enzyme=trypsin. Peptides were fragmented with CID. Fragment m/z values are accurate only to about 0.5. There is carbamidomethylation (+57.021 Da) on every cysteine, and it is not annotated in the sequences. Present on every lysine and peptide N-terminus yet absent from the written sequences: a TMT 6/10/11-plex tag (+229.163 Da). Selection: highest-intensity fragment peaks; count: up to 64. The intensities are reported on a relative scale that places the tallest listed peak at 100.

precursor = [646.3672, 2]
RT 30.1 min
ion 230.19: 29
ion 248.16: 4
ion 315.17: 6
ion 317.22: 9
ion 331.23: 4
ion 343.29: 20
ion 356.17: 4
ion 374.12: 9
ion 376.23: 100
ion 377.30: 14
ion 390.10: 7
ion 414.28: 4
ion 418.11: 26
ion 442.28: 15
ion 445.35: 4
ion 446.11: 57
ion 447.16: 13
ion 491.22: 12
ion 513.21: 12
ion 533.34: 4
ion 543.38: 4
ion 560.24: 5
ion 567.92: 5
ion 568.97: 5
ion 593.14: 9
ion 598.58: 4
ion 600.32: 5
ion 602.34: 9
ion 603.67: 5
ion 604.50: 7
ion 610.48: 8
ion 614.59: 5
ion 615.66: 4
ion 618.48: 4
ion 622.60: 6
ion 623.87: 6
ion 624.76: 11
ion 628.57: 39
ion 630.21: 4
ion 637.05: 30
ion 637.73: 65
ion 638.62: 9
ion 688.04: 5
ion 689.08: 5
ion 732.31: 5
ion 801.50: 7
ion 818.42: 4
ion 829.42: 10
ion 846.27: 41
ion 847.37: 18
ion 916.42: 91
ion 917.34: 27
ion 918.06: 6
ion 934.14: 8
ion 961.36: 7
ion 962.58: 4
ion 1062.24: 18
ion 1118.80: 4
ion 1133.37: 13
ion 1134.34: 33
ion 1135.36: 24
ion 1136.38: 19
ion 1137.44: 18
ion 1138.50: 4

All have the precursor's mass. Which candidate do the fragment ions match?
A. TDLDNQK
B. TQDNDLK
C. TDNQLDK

C = TDNQLDK.

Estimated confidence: 99%
Annotation: y1 (376.23), b6 (916.42), p-H2O++ (637.73), b2 (446.11), y5 (846.27), b6 M+1 (917.34), a2 (418.11), y5 M+1 (847.37), y1 M+1 (377.30), b2 M+1 (447.16), y2 (491.22), y5-NH3 (829.42), b5 (801.50), y6 (961.36), y4 (732.31), b3 (560.24), b1 (331.23)